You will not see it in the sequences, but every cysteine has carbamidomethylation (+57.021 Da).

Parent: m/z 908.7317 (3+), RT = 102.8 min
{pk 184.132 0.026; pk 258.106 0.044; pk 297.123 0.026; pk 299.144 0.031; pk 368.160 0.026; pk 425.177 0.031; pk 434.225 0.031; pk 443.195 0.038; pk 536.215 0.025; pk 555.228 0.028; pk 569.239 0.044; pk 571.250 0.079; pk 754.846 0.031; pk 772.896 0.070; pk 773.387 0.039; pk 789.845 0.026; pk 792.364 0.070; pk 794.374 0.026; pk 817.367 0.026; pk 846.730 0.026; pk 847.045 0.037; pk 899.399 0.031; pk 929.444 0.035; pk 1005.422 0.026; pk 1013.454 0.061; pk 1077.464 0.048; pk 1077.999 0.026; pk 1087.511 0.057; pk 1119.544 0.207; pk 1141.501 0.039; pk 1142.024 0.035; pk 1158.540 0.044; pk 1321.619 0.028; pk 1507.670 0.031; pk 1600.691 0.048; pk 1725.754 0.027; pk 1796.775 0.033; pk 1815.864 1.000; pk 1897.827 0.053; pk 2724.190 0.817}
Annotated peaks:
p+: 2724.190
b6+: 571.250
y8+: 792.364
y20++: 1013.454
y11+: 1087.511
y19+: 1897.827
y21++: 1077.464
y12+: 1158.540
b3+: 258.106
y22++: 1141.501
b5+: 443.195
y9+: 929.444
y18+: 1796.775
b5-H2O+: 425.177
y4+: 434.225
y15+: 1507.670
y13+: 1321.619
y17+: 1725.754
y16++: 789.845
b4-H2O+: 297.123
Assignment: DAAGQQQQTAM[Oxidation]AGEYAGTHGTEATGEK (confidence 99%)
Monoisotopic mass: 2723.1729 Da | Bond coverage: 15 of 26 | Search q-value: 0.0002 | Observed mass: 2723.173 Da | Residues the ladder does not order: D1-A3, G4-Q5, G13-E14, G17-T18, G20-A23, T24-K27

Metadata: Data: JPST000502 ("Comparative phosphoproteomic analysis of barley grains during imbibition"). The sample: organism: Hordeum vulgare; strain: Golden Promise; material: embryo; extract: phosphopeptide enrichment (HAMMOC, titania). Protease: trypsin. Tandem mass spectra were obtained on TripleTOF 5600.